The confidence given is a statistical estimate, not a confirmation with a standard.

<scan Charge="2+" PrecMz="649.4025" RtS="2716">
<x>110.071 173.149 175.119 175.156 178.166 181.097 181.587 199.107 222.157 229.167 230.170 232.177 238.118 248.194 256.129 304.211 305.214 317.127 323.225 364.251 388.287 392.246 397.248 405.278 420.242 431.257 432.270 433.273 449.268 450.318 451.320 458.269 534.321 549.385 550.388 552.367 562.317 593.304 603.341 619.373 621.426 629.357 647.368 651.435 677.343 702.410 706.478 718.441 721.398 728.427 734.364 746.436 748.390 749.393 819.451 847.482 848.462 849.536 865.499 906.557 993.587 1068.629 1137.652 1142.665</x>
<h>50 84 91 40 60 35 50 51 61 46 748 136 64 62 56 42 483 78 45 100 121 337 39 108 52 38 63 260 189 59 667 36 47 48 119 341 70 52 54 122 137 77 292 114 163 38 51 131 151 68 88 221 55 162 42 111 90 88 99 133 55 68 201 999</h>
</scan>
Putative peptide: [TMTpro]-SGPTVTK[TMTpro]
Match confidence: 99%
Lower-ranked matches: none in contention
Calculated monoisotopic mass: 1296.7898 Da
Explained intensity: 41%
Cleavages seen: 5 of 6
From protein: Probable ATP-dependent RNA helicase DDX46 (Ddx46, Q569Z5)
Protein positions: 257-263
Measured neutral mass: 1296.790 Da
Peaks accounted for: y1 = 451.320 | y2 = 552.367 | y3 = 651.435 | y5 = 849.536 | y6 = 906.557 | b1 = 392.246 | b2 = 449.268 | b4 = 647.368 | b5 = 746.436 | b6 = 847.482 | b2-H2O = 431.257 | b4-H2O = 629.357 | b5-H2O = 728.427 | a1 = 364.251 | a4 = 619.373 | a5 = 718.441 | GPT-H2O internal = 238.118 | GPT internal = 256.129 | cleaved tag = 305.214

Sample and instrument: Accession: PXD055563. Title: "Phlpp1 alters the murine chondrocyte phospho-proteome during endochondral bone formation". The biological material was derived from Mus musculus. Sample details: material: chondrocytes; extract: total protein (unenriched); fraction: 08. Proteins were subjected to digestion with trypsin. Source instrument: Orbitrap Fusion Lumos.